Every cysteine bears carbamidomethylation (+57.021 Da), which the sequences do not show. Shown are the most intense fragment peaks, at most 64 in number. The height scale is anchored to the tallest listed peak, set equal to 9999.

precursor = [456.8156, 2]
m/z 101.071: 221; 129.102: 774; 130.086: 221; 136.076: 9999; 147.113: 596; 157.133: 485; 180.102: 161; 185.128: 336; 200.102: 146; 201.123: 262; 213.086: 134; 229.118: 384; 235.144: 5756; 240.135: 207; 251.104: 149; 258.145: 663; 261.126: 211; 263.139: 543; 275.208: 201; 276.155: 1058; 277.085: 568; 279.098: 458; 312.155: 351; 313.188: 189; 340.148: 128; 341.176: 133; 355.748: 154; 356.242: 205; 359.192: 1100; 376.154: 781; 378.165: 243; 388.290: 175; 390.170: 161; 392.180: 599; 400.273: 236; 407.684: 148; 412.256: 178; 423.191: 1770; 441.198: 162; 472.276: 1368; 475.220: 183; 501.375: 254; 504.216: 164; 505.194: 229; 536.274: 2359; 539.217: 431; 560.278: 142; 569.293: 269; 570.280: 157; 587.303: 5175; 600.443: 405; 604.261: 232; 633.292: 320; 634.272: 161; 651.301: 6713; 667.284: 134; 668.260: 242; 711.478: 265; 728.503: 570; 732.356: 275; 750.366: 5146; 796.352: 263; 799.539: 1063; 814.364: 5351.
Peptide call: IAQVLLKK [90%]
Formula: C43H81N11O10 | Calculated mass: 911.6168 Da | Mass error: -0.2 ppm | Matched intensity: 10% | Bond coverage: 7 of 7 | From protein: Mitochondrial inner membrane m-AAA protease component YTA12 (YTA12, P40341) | Location: 764-771 | Neutral mass: 911.617 Da | Order taken from the database: none
Peaks accounted for:
y(1)	147.113
y(2)	275.208
y(3)	388.290
y(4)	501.375
y(5)	600.443
y(6)	728.503
y(7)	799.539
y(7)++	400.273
b(2)	185.128
b(3)	313.188
b(4)	412.256
y(1)-H2O	129.102
y(1)-NH3	130.086
y(6)-NH3	711.478
y(6)-NH3++	356.242
a(2)	157.133
Imm-Q	101.071
Probably co-isolated: VYDLM[Oxidation]EK (2+, m/z 457.22): b(2) 263.139, y(2) 276.155, b(3) 378.165, y(3) 423.191, y(4) 536.274, y(5) 651.301, y(6) 814.364

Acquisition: The sample was sourced from Saccharomyces cerevisiae. Sample details: material: mitochondria. The enzyme used for digestion was trypsin. Spectrometer: Orbitrap Exploris 480.